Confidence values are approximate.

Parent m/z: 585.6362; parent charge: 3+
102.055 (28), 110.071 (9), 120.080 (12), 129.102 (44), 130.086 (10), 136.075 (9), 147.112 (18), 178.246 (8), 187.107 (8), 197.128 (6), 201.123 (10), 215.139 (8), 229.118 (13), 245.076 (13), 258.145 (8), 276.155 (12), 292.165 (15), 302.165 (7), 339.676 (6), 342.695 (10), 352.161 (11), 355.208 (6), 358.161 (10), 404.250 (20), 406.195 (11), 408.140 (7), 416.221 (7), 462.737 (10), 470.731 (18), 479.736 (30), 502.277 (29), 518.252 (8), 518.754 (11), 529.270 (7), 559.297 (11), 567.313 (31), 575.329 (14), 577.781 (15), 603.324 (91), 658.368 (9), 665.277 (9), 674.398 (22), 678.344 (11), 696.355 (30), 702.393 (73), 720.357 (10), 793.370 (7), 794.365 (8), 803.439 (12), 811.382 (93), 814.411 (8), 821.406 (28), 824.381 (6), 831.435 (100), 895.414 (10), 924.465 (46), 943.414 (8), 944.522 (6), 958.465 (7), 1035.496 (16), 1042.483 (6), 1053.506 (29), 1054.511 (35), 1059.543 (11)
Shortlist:
1) RPTFTVEIDEYKEK, confident
Modifications: none
Precursor error: -1.1 ppm
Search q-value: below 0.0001
Observed mass: 1753.887 Da
Residues whose order the peaks leave open: R1-T3
Marked peaks: 147.112 y1, 276.155 y2, 404.250 y3, 567.313 y4, 696.355 y5, 811.382 y6, 406.195 y6²⁺, 924.465 y7, 462.737 y7²⁺, 1053.506 y8, 355.208 b3, 502.277 b4, 603.324 b5, 302.165 b5²⁺, 702.393 b6, 831.435 b7, 416.221 b7²⁺, 944.522 b8, 1059.543 b9, 129.102 y1-H2O, 130.086 y1-NH3, 258.145 y2-H2O, 678.344 y5-H2O, 339.676 y5-H2O²⁺, 793.370 y6-H2O, 1035.496 y8-H2O, 518.252 y8-H2O²⁺, 342.695 b6-H2O²⁺, 814.411 b7-NH3, 575.329 a5, 674.398 a6, 803.439 a7, 201.123 internal TV, 229.118 internal VE, 245.076 internal DE, 292.165 internal YK, 358.161 internal EID, 408.140 internal DEY, 102.055 immonium E, 120.080 immonium F, 136.075 immonium Y, 1054.511 y8+i

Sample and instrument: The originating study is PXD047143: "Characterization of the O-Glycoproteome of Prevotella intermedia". The sample was obtained from Prevotella intermedia ATCC 25611 = DSM 20706. Experimental condition: strain: ATCC 25611. Protease for the digest: trypsin. Analysis was carried out on Orbitrap Fusion Lumos.